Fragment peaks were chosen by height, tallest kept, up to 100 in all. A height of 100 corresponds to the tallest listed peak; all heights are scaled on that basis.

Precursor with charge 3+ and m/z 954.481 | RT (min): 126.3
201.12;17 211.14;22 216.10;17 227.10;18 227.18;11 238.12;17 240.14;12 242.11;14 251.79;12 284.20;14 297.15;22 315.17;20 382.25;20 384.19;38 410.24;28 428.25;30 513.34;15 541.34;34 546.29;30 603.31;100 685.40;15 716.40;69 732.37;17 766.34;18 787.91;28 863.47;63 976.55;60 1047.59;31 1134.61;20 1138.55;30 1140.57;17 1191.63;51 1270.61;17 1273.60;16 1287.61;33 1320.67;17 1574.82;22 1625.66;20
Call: GGLSLLSQADSEEPSAQGSALFLGGNEVK (90%)
Molecular formula: C122H197N33O46; Share of listed intensity explained: 75%; Bonds covered: 12 of 28; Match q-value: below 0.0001; Protein: Erythroid differentiation-related factor 1 (Edrf1, Q6GQV7); Taxon: Mus musculus; Neutral mass: 2860.421 Da
Assigned peaks: y6+ (603.31), y7+ (716.40), y8+ (863.47), y9+ (976.55), y12+ (1191.63), int. PSAQ (384.19), b6+ (541.34), b13+ (1287.61), y10+ (1047.59), b5+ (428.25), y5+ (546.29), y16++ (787.91), b5-H2O+ (410.24), y16+ (1574.82), b4-H2O+ (297.15), y11+ (1134.61), b4+ (315.17), int. EP (227.10), int. LS (201.12), b12-H2O+ (1140.57), int. SQ (216.10), a6+ (513.34), int. LL (227.18)

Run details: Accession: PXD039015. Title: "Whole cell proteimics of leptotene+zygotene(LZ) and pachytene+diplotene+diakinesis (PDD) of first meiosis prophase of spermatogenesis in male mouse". Sample source (organism): Mus musculus. The study asks how L-2-hydroxyglutarate made by the testis-specific lactate dehydrogenase C affects centromeres and heterochromatin during male meiosis. This dataset compares whole-cell proteomes of FACS-sorted leptotene/zygotene cells with pachytene/diplotene/diakinesis germ cells from reporter mouse testes, with five to six replicates per stage. The protein sample was treated with trypsin for digestion. The instrument was Q Exactive Plus, and the fragmentation method was HCD.